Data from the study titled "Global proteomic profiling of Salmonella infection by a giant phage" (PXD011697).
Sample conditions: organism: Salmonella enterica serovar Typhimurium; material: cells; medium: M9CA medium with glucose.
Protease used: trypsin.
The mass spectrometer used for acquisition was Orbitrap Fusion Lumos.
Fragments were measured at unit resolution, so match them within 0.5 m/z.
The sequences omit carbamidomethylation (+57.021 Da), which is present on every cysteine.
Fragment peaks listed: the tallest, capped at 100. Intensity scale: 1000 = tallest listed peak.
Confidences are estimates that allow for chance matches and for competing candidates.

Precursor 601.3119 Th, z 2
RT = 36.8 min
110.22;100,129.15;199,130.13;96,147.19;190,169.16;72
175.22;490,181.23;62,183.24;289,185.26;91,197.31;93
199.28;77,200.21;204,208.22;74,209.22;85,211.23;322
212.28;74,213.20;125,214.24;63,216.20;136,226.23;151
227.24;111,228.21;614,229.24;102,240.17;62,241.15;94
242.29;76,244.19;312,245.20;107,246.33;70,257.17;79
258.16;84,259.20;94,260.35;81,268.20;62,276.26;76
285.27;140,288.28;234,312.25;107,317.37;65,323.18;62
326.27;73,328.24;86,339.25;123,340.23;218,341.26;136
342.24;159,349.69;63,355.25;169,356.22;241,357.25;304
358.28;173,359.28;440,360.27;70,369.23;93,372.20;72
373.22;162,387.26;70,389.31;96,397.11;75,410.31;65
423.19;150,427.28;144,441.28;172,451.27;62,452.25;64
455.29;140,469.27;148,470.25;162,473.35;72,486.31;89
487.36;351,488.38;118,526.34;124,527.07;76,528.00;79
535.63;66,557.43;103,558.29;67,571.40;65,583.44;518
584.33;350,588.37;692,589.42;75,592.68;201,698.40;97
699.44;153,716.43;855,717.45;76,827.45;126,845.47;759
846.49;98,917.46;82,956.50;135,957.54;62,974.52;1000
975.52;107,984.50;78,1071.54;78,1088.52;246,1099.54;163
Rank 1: LNEEQTQALR
Estimated confidence: very high, 99%
Modifications: none; Monoisotopic mass: 1200.6099 Da; Mass error: -0.5 ppm; Explained intensity: 51%; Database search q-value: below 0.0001; Precursor neutral mass: 1200.609 Da; Order not fixed by the main ion series: none
Marked peaks: y1 at 175.22, y2 at 288.28, y3 at 359.28, y4 at 487.36, y5 at 588.37, y6 at 716.43, y7 at 845.47, y8 at 974.52, y9 at 1088.52, b2 at 228.21, b3 at 357.25, b4 at 486.31, y3-NH3 at 342.24, y5-NH3 at 571.40, y6-NH3 at 699.44, y7-H2O at 827.45, y8-H2O at 956.50, y9-NH3 at 1071.54, b2-NH3 at 211.23, b3-H2O at 339.25, b3-NH3 at 340.23, b4-NH3 at 469.27, a2 at 200.21, y6-H2O or b6-NH3 at 698.40, y3 13C at 360.27, y4 13C at 488.38, y5 13C at 589.42, y6 13C at 717.45, y7 13C at 846.49, y8 13C at 975.52